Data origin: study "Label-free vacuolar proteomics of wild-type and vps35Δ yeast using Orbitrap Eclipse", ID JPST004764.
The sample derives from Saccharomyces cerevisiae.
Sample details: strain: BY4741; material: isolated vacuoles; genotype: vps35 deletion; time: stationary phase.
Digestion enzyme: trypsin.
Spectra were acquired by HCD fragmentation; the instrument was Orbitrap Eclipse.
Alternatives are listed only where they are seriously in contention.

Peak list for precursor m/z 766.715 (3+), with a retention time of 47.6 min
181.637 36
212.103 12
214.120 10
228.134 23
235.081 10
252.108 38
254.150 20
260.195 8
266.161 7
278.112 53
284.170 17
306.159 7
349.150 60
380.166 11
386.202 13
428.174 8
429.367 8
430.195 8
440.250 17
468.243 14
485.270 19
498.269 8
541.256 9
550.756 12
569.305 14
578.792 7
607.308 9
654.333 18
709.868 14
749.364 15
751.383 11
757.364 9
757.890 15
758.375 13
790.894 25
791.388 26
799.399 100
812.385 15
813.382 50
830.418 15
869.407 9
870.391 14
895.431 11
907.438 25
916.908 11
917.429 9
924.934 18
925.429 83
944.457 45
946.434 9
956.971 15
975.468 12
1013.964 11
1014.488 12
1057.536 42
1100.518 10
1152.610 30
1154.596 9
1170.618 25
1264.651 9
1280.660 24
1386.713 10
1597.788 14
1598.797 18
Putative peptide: ASLNVSEPNSELLNNFADVHK
Posterior probability: 99%
Mods: none | Explained intensity: 47% | Bonds covered: 11 of 20 | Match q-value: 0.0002 | Source protein: Vacuolar protein sorting-associated protein 5 (VPS5, Q92331) | Protein positions: 511-531 | Protein's organism: Saccharomyces cerevisiae | Observed mass: 2297.123 Da | Order not shown by the fragments: A1-N4, S6-E7, P8-N9, S10-E11, N15-F16, D18-V19, H20-K21
Identified fragments:
y2: 284.170
y4: 498.269
y5: 569.305
y7: 830.418
y8: 944.457
y9: 1057.536
y10: 1170.618
y12: 1386.713
y14: 1597.788
y14^2: 799.399
y16^2: 907.438
y17^2: 956.971
b4: 386.202
b5: 485.270
y2-18: 266.161
y7-17: 813.382
y10-18: 1152.610
y14-17^2: 790.894
b3-18: 254.150
b5-17: 468.243
int(PN): 212.103
int(NV): 214.120
int(LN): 228.134
int(SEPN): 428.174
int(NVSE): 430.195
int(PNSEL): 541.256
y14 M+1: 1598.797